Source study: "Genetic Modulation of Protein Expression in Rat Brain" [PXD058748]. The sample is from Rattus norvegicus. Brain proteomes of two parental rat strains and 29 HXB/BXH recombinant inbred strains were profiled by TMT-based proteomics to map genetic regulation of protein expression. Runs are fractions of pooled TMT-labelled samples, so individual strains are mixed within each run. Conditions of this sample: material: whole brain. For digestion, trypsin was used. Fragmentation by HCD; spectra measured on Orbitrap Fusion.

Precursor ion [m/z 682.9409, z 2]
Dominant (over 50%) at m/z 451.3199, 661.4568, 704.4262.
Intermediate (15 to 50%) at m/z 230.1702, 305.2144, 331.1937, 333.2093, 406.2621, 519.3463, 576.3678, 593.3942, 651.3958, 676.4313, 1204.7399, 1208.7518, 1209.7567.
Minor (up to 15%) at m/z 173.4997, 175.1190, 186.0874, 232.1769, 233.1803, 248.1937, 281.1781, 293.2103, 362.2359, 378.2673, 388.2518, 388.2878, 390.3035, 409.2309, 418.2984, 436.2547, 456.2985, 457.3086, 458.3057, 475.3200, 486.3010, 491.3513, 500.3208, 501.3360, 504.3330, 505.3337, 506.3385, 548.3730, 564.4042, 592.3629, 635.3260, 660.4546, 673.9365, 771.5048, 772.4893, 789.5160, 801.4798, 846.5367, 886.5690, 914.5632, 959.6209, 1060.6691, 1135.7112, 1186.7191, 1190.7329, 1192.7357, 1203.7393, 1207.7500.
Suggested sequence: [TMTpro]-TLGQPIK[TMTpro] - 99%
PTMs: a TMTpro tag on the N-terminus and a TMTpro tag on K7
Precursor error: -0.9 ppm
Intensity explained: 55%
Bond coverage: 6 of 6
Protein: Heat shock 70 kDa protein 4 (Hspa4, O88600)
Observed mass: 1363.867 Da
Fragment ions: 451.3199 y1; 564.4042 y2; 661.4568 y3; 789.5160 y4; 846.5367 y5; 959.6209 y6; 406.2621 b1; 519.3463 b2; 576.3678 b3; 704.4262 b4; 801.4798 b5; 914.5632 b6; 771.5048 y4-H2O; 772.4893 y4-NH3; 501.3360 b2-H2O; 378.2673 a1; 491.3513 a2; 548.3730 a3; 676.4313 a4; 886.5690 a6; 673.9365 precursor-H2O++; 186.0874 GQ internal; 305.2144 cleaved tag